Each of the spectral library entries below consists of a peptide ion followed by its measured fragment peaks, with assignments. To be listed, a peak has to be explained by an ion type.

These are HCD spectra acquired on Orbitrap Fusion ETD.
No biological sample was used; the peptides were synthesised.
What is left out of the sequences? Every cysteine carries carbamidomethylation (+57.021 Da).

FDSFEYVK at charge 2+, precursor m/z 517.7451
102.055,12 = imm(E)
120.081,999 = imm(F)
129.102,134 = y1-18
130.086,64 = y1-17
136.075,80 = imm(Y)
147.112,150 = y1
235.107,351 = a2
246.181,75 = y2
263.102,267 = b2
277.118,14 = int FE
332.124,47 = b3-18
350.133,38 = b3
364.151,78 = int SFE
409.245,85 = y3
440.181,23 = int FEY
479.183,41 = int DSFE
527.212,78 = int SFEY
538.290,109 = y4
685.355,113 = y5
772.388,647 = y6
869.412,88 = y7-18
887.415,472 = y7
888.432,76 = y7 M+1
Estimated confidence: 0.99

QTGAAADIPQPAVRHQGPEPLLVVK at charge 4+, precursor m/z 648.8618
101.071,24 = a1
129.102,11 = y1-18
147.113,30 = y1
198.123,53 = int PQ-28
202.119,17 = a2
226.118,281 = int PQ
230.113,36 = b2
246.180,43 = y2
258.108,52 = int AAD
340.162,19 = b4-18
341.144,121 = b4-17
345.251,24 = y3
412.182,83 = b5-17
482.235,19 = b6-18
483.224,26 = b6-17
500.250,22 = b6
547.327,74 = y15(3+)
597.261,215 = b7-18
615.272,109 = b7
622.362,207 = y17(3+)
660.061,20 = y18(3+)
668.469,47 = y6
710.344,135 = b8-18
722.081,15 = y20(3+)
728.358,71 = b8
736.440,30 = y13(2+)
745.759,11 = y21(3+)
746.091,18 = y21(3+) M+1
771.963,27 = y14(2+)
811.474,31 = y15-18(2+)
811.976,40 = y15-17(2+)
820.485,999 = y15(2+)
875.999,64 = y16-17(2+)
884.510,72 = y16(2+)
924.526,32 = y17-17(2+)
933.041,429 = y17(2+)
951.586,24 = y9
989.589,16 = y18(2+)
1047.089,19 = y19(2+)
Estimated confidence: 0.99

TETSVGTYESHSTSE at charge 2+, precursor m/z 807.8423
110.071,35 = imm(H)
148.060,33 = y1
171.076,66 = int TS-18
189.086,100 = int TS
203.102,504 = a2
213.087,57 = b2-18
225.098,93 = int SH
231.097,902 = b2
235.092,128 = y2
314.134,129 = b3-18
332.144,242 = b3
401.166,393 = b4-18
419.177,84 = b4
500.234,206 = b5-18
542.223,81 = y5-18
560.232,236 = y5
589.750,33 = y11-18(2+)
629.253,81 = y6-18
647.264,282 = y6
683.785,28 = y13-18(2+)
758.295,33 = y7-18
776.301,159 = y7
798.834,31 = parent-18(2+)
939.368,239 = y8
1040.416,170 = y9
1079.425,256 = y10-18
1097.437,999 = y10
1178.489,28 = y11-18
1196.506,181 = y11
1265.526,29 = y12-18
1283.541,207 = y12
1366.580,68 = y13-18
1384.583,226 = y13
Estimated confidence: 0.99

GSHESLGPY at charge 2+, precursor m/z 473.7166
102.055,20 = imm(E)
110.071,143 = imm(H)
127.087,110 = int GP-28
136.076,72 = imm(Y)
155.081,151 = int GP
173.128,22 = int SL-28
182.081,29 = y1
201.123,24 = int SL
217.081,36 = int ES
225.098,30 = int SH
264.109,31 = b3-18
267.109,37 = int HE
279.133,870 = y2
282.119,74 = b3
336.155,185 = y3
354.138,23 = int SHE
374.174,46 = b8-18(2+)
383.177,108 = b8(2+)
411.160,122 = b4
480.181,77 = b5-18
498.193,117 = b5
583.286,71 = a6
593.267,142 = b6-18
611.277,119 = b6
640.304,127 = a7
650.287,222 = b7-18
668.298,999 = b7
Estimated confidence: 0.99

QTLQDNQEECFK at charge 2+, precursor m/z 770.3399
101.071,88 = a1
120.081,53 = imm(F)
147.112,120 = y1
202.119,68 = a2
212.104,108 = b2-18
213.086,79 = b2-17
230.113,259 = b2
294.181,247 = y2
325.186,103 = b3-18
326.174,67 = b3-17
343.198,76 = b3
454.216,323 = y3
583.252,224 = y4
599.242,66 = y9(2+)
712.298,284 = y5
761.337,999 = parent-18(2+)
954.398,253 = y7
1052.393,108 = y8-17
1069.423,640 = y8
1180.466,274 = y9-17
1197.474,400 = y9
1310.549,299 = y10
Estimated confidence: 0.99

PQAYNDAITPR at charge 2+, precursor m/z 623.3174
101.070,35 = imm(Q)
136.075,252 = imm(Y)
175.117,132 = y1
198.122,164 = a2
200.102,37 = int QA
226.118,650 = b2
272.169,123 = y2
297.155,354 = b3
355.198,33 = y3-18
373.218,233 = y3
460.219,46 = b4
557.338,251 = y5
565.777,224 = y10-18(2+)
574.781,57 = y10(2+)
614.308,59 = parent-18(2+)
614.801,349 = parent-17(2+)
615.294,65 = parent-17(2+) M+1
672.360,68 = y6
786.414,308 = y7
949.466,465 = y8
1003.457,43 = y9-17
1020.511,999 = y9
1131.521,114 = y10-17
1148.561,203 = y10
Estimated confidence: 0.99